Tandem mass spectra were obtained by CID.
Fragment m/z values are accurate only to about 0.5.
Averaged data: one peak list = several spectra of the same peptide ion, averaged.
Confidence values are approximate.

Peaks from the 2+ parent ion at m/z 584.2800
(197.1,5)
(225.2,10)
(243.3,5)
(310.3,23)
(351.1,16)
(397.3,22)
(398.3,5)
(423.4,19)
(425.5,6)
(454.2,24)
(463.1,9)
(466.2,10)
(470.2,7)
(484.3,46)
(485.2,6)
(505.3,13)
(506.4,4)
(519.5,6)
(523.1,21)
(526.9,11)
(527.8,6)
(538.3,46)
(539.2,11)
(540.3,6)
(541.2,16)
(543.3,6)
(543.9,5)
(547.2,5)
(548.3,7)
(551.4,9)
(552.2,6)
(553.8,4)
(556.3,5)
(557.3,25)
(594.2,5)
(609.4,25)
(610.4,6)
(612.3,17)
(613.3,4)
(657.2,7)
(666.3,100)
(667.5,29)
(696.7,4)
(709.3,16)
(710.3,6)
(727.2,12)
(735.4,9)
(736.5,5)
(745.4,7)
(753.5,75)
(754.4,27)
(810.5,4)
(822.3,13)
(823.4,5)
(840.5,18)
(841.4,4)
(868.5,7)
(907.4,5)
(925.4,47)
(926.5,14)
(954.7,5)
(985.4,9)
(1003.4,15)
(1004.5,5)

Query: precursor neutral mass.
By the relation M = (m/z − 1.00728) × 2, M is 1166.545 Da.

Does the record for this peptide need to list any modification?
No, there is none to report.

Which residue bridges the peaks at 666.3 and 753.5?
Subtraction gives 87.2, which matches the residue mass of serine (S) (87.0).

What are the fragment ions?
310.3 = y2 +YK, 423.4 = y3 +L, 538.3 = y4 +D, 609.4 = y5 +A, 666.3 = y6 +G, 753.5 = y7 +S, 868.5 = y8 +D, 925.4 = y9 +G, 243.3 = b2 +EL, 745.4 = b8, 735.4 = y7-H2O, 907.4 = y9-H2O, 225.2 = b2-H2O, 397.3 = b4-H2O, 484.3 = b5-H2O, 541.2 = b6-H2O, 612.3 = b7-H2O, 840.5 = b9-H2O, 1003.4 = b10-H2O, 398.3 = b4-H2O isotope, 485.2 = b5-H2O isotope, 539.2 = y4 isotope, 610.4 = y5 isotope, 613.3 = b7-H2O isotope, 754.4 = y7 isotope, 841.4 = b9-H2O isotope, 926.5 = y9 isotope, 1004.5 = b10-H2O isotope

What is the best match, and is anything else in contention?
ELGDSGADLYK - confident, 99%